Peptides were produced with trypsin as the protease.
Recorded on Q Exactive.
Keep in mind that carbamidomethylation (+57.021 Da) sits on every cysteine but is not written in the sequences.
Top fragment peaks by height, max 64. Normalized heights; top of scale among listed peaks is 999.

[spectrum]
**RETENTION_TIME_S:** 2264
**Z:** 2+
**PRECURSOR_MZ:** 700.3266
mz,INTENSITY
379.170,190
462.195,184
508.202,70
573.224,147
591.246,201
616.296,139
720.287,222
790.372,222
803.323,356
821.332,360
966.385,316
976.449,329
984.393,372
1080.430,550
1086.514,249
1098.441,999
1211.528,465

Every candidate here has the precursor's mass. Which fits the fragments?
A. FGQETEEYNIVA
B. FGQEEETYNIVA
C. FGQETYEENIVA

FGQEEETYNIVA, candidate B.

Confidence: 0.99
Fragment matches: 462.195 b4, 508.202 int. ETYN, 573.224 b5-H2O, 591.246 b5, 720.287 b6, 803.323 b7-H2O, 821.332 b7, 966.385 b8-H2O, 984.393 b8, 1080.430 b9-H2O, 1098.441 b9, 1211.528 b10